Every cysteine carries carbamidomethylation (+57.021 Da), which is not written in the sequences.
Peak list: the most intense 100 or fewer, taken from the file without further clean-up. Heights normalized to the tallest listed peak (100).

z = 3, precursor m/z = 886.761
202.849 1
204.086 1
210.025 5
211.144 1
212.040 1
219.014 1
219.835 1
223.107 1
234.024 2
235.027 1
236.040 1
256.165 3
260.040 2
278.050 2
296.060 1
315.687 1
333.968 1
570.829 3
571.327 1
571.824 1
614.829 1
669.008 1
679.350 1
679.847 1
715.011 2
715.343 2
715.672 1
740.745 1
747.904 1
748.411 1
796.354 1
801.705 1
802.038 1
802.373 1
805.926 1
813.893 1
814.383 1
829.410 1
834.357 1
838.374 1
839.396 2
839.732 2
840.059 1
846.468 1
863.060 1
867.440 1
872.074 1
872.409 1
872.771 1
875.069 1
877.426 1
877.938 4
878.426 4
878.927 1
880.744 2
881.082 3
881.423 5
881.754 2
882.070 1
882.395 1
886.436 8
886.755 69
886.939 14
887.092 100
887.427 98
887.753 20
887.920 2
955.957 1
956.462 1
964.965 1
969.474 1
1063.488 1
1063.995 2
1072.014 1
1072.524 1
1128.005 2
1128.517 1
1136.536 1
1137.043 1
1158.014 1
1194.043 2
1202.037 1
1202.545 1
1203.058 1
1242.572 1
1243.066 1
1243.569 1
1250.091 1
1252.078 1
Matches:
1. AALMESQGQQQEERGQQEREVAR: 90%
PTMs: none
Elemental formula: C105H176N38O41S
Theoretical neutral mass: 2657.2576 Da
Explained intensity: 70%
Source protein: Nuclear mitotic apparatus protein 1 (NUMA1, Q14980)
Location: 986-1008
Matched peaks:
m/z 315.69: y5²⁺
m/z 614.83: y10²⁺
m/z 679.35: y11²⁺
m/z 1072.01: y18²⁺
m/z 1136.54: y19²⁺
m/z 801.71: y20³⁺
m/z 839.40: y21³⁺
m/z 256.17: b3
m/z 1242.57: b22²⁺
m/z 955.96: y16-NH3²⁺
m/z 1250.09: y21-NH3²⁺
m/z 886.76: precursor³⁺
m/z 802.04: y20³⁺ 13C
m/z 802.37: y20³⁺ 13C2
m/z 839.73: y21³⁺ 13C
m/z 840.06: y21³⁺ 13C2
m/z 887.09: precursor³⁺ 13C
m/z 887.43: precursor³⁺ 13C2
m/z 956.46: y16-NH3²⁺ 13C
m/z 1072.52: y18²⁺ 13C
m/z 1137.04: y19²⁺ 13C
m/z 1243.07: b22²⁺ 13C
m/z 1243.57: b22²⁺ 13C2

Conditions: Species listed for the study: Homo sapiens and Mus musculus. enzyme=trypsin. Recorded on Q Exactive.